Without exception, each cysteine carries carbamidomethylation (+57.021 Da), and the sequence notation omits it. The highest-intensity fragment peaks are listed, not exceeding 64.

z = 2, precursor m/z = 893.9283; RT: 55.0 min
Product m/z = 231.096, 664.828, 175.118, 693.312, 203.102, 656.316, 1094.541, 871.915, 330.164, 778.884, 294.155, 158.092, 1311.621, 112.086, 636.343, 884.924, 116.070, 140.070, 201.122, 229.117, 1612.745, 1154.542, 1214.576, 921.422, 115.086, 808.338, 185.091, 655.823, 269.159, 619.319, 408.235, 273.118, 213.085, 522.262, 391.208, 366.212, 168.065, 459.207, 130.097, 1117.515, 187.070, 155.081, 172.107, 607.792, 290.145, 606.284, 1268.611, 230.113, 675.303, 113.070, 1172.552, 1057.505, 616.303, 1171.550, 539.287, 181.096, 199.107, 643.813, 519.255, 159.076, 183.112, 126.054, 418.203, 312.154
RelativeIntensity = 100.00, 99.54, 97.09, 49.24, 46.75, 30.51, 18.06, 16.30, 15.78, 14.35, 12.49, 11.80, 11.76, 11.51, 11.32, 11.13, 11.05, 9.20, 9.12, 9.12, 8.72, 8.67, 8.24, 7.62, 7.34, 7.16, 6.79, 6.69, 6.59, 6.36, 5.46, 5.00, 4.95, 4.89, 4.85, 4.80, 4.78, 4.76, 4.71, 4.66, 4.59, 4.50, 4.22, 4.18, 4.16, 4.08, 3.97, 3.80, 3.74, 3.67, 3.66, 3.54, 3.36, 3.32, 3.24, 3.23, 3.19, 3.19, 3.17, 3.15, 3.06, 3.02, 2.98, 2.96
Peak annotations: 112.086 [Imm-R-NH3], 155.081 [int PG], 158.092 [y1-NH3+], 175.118 [y1+], 201.122 [int EV-CO], 203.102 [a2+], 213.085 [b2-H2O+], 229.117 [int EV], 230.113 [int TQ], 231.096 [b2+], 273.118 [y2-NH3+], 290.145 [y2+], 312.154 [b3-H2O+], 330.164 [b3+], 408.235 [int PPGR], 418.203 [y3+], 459.207 [b4+], 519.255 [y4+], 539.287 [int PGRLD], 606.284 [y5+], 607.792 [y11-NH3++], 616.303 [y11++], 636.343 [int PPGRLD], 655.823 [y12-H2O++], 656.316 [y12-NH3++], 664.828 [y12++], 675.303 [y6-H2O+], 693.312 [y6+], 778.884 [y14++], 808.338 [y7+], 884.924 [prec-H2O++], 921.422 [y8+], 1094.541 [b10+], 1117.515 [y10-NH3+], 1214.576 [y11-NH3+], 1268.611 [b12+], 1311.621 [y12-NH3+], 1612.745 [b15+]
Peptide call: TEVEPPGRLDSSTQDR
ID confidence: 0.99
Close rivals: nothing close
PTMs: none | Elemental formula: C72H119N23O30 | Calculated monoisotopic mass: 1785.8493 Da | Error: -4.1 ppm | Organism: Homo sapiens | Precursor neutral mass: 1785.842 Da | Cleavage: one end was not made by the enzyme | Residues the ladder does not order: T1-E2, P6-R8

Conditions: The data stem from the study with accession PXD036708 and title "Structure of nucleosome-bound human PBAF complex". The biological source of the sample is Homo sapiens. Sample details: strain: Expi293F; material: purified recombinant PBAF complex bound to acetylated nucleosome; treatment: DSS cross-linking with ADP-BeF3. The digest was prepared with trypsin. MS instrument: Q Exactive | fragmentation: HCD.